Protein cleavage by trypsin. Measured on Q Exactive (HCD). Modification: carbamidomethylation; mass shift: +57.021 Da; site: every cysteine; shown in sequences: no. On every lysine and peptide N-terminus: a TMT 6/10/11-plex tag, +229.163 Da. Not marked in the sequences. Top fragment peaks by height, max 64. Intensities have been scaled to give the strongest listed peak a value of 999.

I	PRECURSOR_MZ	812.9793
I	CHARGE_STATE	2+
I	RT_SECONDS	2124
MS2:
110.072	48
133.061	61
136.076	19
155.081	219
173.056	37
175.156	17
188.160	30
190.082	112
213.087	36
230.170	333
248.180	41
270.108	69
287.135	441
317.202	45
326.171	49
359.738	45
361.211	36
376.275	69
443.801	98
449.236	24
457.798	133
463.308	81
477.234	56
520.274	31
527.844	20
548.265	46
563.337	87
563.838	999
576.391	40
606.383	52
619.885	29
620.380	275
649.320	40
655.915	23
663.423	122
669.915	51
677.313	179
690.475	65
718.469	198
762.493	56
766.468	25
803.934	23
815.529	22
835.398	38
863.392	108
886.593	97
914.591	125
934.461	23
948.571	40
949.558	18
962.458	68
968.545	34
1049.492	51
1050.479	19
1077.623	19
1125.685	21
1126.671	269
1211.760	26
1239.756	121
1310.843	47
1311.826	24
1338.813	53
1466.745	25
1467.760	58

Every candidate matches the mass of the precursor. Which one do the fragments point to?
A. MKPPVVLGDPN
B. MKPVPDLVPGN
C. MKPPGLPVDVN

Which one? B, MKPVPDLVPGN. How many b and y ions match? 4 for A, 13 for B and 4 for C.

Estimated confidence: secure
Peak annotations: 133.061 (y1) | 190.082 (y2) | 287.135 (y3) | 361.211 (b1) | 718.469 (b2) | 815.529 (b3) | 914.591 (b4) | 1126.671 (b6) | 563.838 (b6++) | 1239.756 (b7) | 620.380 (b7++) | 1338.813 (b8) | 669.915 (b8++) | 173.056 (y2-NH3) | 270.108 (y3-NH3) | 690.475 (a2) | 886.593 (a4) | 1211.760 (a7) | 155.081 (int(PG)) | 213.087 (int(PD)) | 326.171 (int(PDL)) | 230.170 (whole tag)